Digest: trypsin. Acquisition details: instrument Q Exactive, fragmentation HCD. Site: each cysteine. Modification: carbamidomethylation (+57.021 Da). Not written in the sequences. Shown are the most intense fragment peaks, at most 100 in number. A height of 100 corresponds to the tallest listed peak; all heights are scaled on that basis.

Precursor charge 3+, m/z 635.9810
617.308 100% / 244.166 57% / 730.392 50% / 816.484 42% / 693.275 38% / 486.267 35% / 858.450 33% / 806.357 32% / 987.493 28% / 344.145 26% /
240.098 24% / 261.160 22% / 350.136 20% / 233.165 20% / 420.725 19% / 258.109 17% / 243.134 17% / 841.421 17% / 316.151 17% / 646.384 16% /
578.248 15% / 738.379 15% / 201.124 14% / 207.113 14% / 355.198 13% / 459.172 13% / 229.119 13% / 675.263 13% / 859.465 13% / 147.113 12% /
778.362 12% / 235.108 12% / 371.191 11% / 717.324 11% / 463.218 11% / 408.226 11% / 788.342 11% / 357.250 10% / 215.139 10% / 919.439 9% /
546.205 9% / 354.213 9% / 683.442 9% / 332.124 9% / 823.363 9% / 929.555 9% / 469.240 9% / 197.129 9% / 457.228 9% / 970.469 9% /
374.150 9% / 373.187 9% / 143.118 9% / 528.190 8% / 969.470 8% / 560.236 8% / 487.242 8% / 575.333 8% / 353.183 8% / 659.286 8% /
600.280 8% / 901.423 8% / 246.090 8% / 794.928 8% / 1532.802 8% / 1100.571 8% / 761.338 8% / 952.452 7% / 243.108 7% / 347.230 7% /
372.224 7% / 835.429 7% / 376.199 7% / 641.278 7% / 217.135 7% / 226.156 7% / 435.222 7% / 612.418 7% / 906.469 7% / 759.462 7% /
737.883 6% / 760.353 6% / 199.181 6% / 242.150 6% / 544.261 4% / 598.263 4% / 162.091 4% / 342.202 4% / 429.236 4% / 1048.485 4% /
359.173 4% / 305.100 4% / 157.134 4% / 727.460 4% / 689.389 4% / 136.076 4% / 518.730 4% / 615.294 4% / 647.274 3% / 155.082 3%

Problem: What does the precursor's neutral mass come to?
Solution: Neutral mass: 1904.921 Da; formula: (m/z − 1.00728) × 3.

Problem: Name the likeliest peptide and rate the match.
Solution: FSDLDDILEQIMNQPK - 0.99

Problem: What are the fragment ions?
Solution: y1+ +K = 147.113, y2+ +P = 244.166, y3+ +Q = 372.224, y4+ +N = 486.267, y5+ +M = 617.308, y6+ +I = 730.392, y7+ +Q = 858.450, y8+ +E = 987.493, y9+ +L = 1100.571, b2+ +FS = 235.108, b3+ +D = 350.136, b4+ +L = 463.218, b5+ +D = 578.248, b6+ +D = 693.275, b7+ +I = 806.357, b8+ +L = 919.439, b9+ +E = 1048.485, y2-H2O+ = 226.156, y3-H2O+ = 354.213, y3-NH3+ = 355.198, y4-NH3+ = 469.240, y5-NH3+ = 600.280, y7-NH3+ = 841.421, y8-NH3+ = 970.469, b3-H2O+ = 332.124, b5-H2O+ = 560.236, b6-H2O+ = 675.263, b7-H2O+ = 788.342, b8-H2O+ = 901.423, a2+ = 207.113, a4+ = 435.222, a7+ = 778.362, internal DL-CO = 201.124, internal LE-CO = 215.139, internal DL = 229.119, internal EQ-H2O = 240.098, internal QI = 242.150, internal NQ = 243.108, internal LE = 243.134, internal MN = 246.090, internal EQ = 258.109, internal SDL = 316.151, internal DIL = 342.202, internal DLD = 344.145, internal LEQ-H2O = 353.183, internal IMN = 359.173, internal LEQ = 371.191, internal MNQ = 374.150, internal LDDI = 457.228, internal DLDD = 459.172